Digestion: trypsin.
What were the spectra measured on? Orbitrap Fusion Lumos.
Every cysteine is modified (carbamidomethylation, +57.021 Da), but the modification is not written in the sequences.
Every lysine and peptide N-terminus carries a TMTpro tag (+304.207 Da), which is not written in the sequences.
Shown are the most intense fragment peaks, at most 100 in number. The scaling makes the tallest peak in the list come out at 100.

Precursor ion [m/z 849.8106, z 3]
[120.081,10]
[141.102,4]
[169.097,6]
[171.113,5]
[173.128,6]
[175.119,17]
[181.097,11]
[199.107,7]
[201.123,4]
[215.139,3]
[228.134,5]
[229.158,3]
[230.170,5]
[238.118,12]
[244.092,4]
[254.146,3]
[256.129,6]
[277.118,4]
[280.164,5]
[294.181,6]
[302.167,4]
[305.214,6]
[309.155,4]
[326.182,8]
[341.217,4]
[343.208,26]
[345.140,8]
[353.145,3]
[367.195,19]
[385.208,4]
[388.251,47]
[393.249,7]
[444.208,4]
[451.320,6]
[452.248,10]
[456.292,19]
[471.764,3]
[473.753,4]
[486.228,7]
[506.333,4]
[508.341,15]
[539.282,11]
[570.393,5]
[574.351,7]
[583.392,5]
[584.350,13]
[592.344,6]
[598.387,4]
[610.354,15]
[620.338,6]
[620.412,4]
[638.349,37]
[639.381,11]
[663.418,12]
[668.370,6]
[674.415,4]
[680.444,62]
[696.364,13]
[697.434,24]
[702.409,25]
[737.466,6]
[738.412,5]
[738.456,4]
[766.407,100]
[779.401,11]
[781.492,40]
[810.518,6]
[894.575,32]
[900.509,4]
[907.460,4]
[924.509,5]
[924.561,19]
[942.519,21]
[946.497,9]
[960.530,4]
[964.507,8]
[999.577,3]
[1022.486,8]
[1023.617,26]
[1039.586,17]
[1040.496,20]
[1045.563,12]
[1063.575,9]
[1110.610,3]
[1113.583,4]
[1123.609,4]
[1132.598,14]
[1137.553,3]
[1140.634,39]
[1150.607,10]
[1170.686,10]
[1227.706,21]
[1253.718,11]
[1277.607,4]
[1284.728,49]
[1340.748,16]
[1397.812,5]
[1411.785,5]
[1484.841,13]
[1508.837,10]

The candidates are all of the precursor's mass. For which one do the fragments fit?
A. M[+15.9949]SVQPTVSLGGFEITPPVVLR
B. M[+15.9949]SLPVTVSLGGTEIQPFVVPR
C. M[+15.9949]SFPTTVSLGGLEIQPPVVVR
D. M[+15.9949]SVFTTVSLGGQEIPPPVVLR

Answer: A, M[+15.9949]SVQPTVSLGGFEITPPVVLR. In terms of matched b and y ions, the counts are 18 for A, 3 for B, 3 for C and 7 for D.

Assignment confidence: near certain, 99%
Peak labels: 175.119 is y1; 583.392 is y5; 680.444 is y6; 781.492 is y7; 894.575 is y8; 1023.617 is y9; 1170.686 is y10; 1227.706 is y11; 1284.728 is y12; 1397.812 is y13; 1484.841 is y14; 452.248 is b1; 539.282 is b2; 638.349 is b3; 766.407 is b4; 964.507 is b6; 1063.575 is b7; 1150.607 is b8; 663.418 is y6-NH3; 1039.586 is y20-H2O 2+; 574.351 is b3-CH4SO; 620.338 is b3-H2O; 702.409 is b4-CH4SO; 900.509 is b6-CH4SO; 946.497 is b6-H2O; 999.577 is b7-CH4SO; 1045.563 is b7-H2O; 1132.598 is b8-H2O; 610.354 is a3; 738.412 is a4; 171.113 is internal-LG; 173.128 is internal-TV-CO; 181.097 is internal-PT-H2O; 199.107 is internal-PT; 201.123 is internal-TV; 215.139 is internal-IT; 228.134 is internal-VQ; 277.118 is internal-FE; 294.181 is internal-PPV; 385.208 is internal-PTVS; 393.249 is internal-PPVV; 506.333 is internal-PPVVL; 120.081 is immonium F; 305.214 is whole tag